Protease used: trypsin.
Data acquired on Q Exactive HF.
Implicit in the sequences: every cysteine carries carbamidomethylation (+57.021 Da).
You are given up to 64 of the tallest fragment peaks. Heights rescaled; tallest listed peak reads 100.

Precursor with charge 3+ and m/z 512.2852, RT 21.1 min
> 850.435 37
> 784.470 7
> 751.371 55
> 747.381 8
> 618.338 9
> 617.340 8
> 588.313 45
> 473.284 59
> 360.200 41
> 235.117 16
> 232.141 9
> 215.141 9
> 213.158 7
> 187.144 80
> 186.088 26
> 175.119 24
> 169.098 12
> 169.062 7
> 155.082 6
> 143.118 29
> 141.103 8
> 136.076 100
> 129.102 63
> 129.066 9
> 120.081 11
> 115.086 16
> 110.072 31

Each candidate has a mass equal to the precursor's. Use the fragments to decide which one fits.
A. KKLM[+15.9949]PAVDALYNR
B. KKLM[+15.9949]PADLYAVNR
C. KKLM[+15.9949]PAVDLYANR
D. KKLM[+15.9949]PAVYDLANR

The answer is KKLM[+15.9949]PAVYDLANR, option D. The matched b and y ions number 5 for A, 3 for B, 6 for C and 8 for D.

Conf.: 99%
Interpreted peaks:
ion	m/z
b2++	129.10
Imm-Y	136.08
internal PA-CO	141.10
internal PA	169.10
y1+	175.12
internal AN	186.09
y3+	360.20
y4+	473.28
y5+	588.31
y6+	751.37
b7+	784.47
y7+	850.44